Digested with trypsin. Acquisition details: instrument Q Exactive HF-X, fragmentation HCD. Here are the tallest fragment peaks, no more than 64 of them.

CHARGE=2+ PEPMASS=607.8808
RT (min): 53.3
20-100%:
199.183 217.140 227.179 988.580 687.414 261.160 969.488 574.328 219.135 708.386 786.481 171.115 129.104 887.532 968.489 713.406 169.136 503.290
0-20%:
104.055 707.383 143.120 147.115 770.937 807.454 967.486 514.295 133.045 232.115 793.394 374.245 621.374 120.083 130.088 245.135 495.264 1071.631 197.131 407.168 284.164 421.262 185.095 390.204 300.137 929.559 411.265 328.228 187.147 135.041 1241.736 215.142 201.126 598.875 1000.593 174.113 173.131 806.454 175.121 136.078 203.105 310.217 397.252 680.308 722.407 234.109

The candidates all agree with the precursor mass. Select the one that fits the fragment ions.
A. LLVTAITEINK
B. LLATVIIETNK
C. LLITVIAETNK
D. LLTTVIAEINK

It's D: LLTTVIAEINK. b and y ions with a match: 6 for A, 4 for B, 4 for C and 11 for D.

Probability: 99%
Peak identities:
m/z 129.104: y1-H2O+
m/z 130.088: y1-NH3+
m/z 147.115: y1+
m/z 199.183: a2+
m/z 227.179: b2+
m/z 261.160: y2+
m/z 310.217: b3-H2O+
m/z 328.228: b3+
m/z 374.245: y3+
m/z 411.265: b4-H2O+
m/z 503.290: y4+
m/z 574.328: y5+
m/z 598.875: precursor-H2O++
m/z 687.414: y6+
m/z 786.481: y7+
m/z 887.532: y8+
m/z 988.580: y9+